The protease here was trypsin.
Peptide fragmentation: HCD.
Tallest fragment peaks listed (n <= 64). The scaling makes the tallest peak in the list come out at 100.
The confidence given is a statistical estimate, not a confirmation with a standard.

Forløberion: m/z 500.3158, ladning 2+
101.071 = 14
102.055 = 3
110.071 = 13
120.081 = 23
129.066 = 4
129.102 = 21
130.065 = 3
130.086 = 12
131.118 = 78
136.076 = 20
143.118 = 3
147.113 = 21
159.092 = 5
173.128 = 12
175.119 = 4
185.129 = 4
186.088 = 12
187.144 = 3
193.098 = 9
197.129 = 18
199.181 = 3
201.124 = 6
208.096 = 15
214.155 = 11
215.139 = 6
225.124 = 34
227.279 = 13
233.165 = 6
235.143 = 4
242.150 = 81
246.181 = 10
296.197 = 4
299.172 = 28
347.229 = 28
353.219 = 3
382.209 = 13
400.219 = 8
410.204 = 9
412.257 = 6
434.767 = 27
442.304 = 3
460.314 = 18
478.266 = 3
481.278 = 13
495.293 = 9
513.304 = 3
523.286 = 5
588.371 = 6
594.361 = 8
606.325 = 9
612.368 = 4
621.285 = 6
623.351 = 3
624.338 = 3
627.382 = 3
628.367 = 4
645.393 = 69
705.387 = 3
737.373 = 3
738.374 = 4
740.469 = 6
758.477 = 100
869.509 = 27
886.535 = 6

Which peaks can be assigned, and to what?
[(758.477, "y7"), (242.150, "b2"), (645.393, "y6"), (225.124, "b2-NH3"), (299.172, "int QIG"), (347.229, "y3"), (869.509, "y8-NH3"), (434.767, "y8-H2O 2+"), (147.113, "y1"), (129.102, "y1-H2O"), (460.314, "y4"), (197.129, "int LT-H2O"), (101.071, "imm(Q)"), (173.128, "int TV-CO"), (130.086, "y1-NH3"), (186.088, "int GQ"), (214.155, "a2"), (246.181, "y2"), (400.219, "int GQLT"), (201.124, "int TV"), (412.257, "b4"), (588.371, "y5"), (740.469, "y7-H2O"), (886.535, "y8"), (215.139, "int LT"), (523.286, "b5-NH3"), (628.367, "y6-NH3"), (627.382, "y6-H2O"), (442.304, "y4-H2O"), (187.144, "int LT-CO")]

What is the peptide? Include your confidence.
LQIGQLTVK
ID confidence: 99%

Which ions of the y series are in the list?
y1, y2, y3, y4, y5, y6, y7 and y8.

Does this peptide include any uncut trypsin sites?
None.

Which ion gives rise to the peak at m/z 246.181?
m/z 246.181 is labelled y2, which refers to the last 2 residues (VK), charge 1+.